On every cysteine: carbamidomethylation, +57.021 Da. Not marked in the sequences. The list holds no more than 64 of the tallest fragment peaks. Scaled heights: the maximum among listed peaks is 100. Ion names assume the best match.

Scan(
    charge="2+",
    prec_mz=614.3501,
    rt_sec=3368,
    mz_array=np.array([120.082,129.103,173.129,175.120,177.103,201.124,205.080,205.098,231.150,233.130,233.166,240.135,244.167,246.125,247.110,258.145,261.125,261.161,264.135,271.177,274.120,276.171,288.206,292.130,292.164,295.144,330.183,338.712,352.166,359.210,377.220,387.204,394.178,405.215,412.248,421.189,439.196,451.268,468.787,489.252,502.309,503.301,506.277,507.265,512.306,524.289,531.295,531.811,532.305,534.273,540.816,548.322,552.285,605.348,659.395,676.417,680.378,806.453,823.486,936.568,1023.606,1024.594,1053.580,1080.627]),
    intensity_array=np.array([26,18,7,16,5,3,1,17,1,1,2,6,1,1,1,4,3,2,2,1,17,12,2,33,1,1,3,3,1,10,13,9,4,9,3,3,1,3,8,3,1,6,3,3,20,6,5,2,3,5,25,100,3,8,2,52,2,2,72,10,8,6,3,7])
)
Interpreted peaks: 120.082 is immonium F; 173.129 is internal SL-CO; 175.120 is y1; 177.103 is a2; 201.124 is internal SL; 205.098 is b2; 233.130 is internal PY-CO; 233.166 is internal LF-CO; 240.135 is internal GSL-H2O; 258.145 is internal GSL; 261.125 is internal PY; 261.161 is internal LF; 264.135 is a3; 271.177 is y2-NH3; 274.120 is b3-H2O; 276.171 is internal FK; 288.206 is y2; 292.130 is b3; 338.712 is y5 2+; 377.220 is a4; 387.204 is b4-H2O; 405.215 is b4; 412.248 is y6 2+; 451.268 is y3; 468.787 is y7 2+; 502.309 is internal KPYI; 503.301 is y8-H2O 2+; 512.306 is y8 2+; 524.289 is a5; 531.295 is y4-NH3; 531.811 is y9-H2O 2+; 532.305 is y9-NH3 2+; 534.273 is b5-H2O; 540.816 is y9 2+; 548.322 is y4; 552.285 is b5; 605.348 is parent-H2O 2+; 659.395 is y5-NH3; 676.417 is y5; 680.378 is b6; 806.453 is y6-NH3; 823.486 is y6; 936.568 is y7; 1023.606 is y8; 1053.580 is b9; 1080.627 is y9
First choice: FGSLFKPYIR
Confidence in the match: confident, 99%
Calculated monoisotopic mass: 1226.6812 Da | Mass error: +3.6 ppm | Protein: Pleckstrin homology domain-containing family G member 5 (PLEKHG5, O94827) | Protein positions: 428-437 | Neutral mass: 1226.686 Da | Stretches of unproven order: none

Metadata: Sample from Homo sapiens. Frag. method: HCD.